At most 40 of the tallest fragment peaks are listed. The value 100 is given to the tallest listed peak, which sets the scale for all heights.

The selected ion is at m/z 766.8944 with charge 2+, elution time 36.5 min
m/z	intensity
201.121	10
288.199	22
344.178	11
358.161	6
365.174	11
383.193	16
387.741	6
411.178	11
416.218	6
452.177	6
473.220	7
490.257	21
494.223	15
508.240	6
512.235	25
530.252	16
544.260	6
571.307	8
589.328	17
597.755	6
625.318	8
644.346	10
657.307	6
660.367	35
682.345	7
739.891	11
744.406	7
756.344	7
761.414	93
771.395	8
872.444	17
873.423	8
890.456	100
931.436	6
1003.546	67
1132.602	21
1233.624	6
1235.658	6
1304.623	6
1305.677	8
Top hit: EVATEIETAVSDLR
Reliability: high
PTMs: none | Formula: C64H109N17O26 | Intensity explained: 75% | Bond coverage: 9 of 13 | Precursor neutral mass: 1531.774 Da
Annotation:
201.121	10	a2
288.199	22	y2
344.178	11	internal-TEI
358.161	6	?
365.174	11	?
383.193	16	b4-H2O
387.741	6	?
411.178	11	?
416.218	6	?
452.177	6	?
473.220	7	internal-TEIE
490.257	21	y4
494.223	15	?
508.240	6	?
512.235	25	b5-H2O
530.252	16	b5
544.260	6	?
571.307	8	?
589.328	17	y5
597.755	6	?
625.318	8	b6-H2O
644.346	10	?
657.307	6	?
660.367	35	y6
682.345	7	?
739.891	11	?
744.406	7	?
756.344	7	?
761.414	93	y7
771.395	8	?
872.444	17	y8-H2O
873.423	8	b8
890.456	100	y8
931.436	6	?
1003.546	67	y9
1132.602	21	y10
1233.624	6	y11
1235.658	6	?
1304.623	6	?
1305.677	8	?

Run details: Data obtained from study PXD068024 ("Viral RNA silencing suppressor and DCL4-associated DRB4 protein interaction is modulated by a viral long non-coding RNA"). The biological source of the sample is Nicotiana benthamiana. Sample conditions: material: leaf; treatment: TurboID-EYFP-p14 (bait); extract: streptavidin enrichment of biotinylated proteins; dose: 200 µM biotin; time: 40 h post-infiltration plus 6 h biotin; method: timsTOF Pro 2, DDA. The peptides come from proteins digested with trypsin.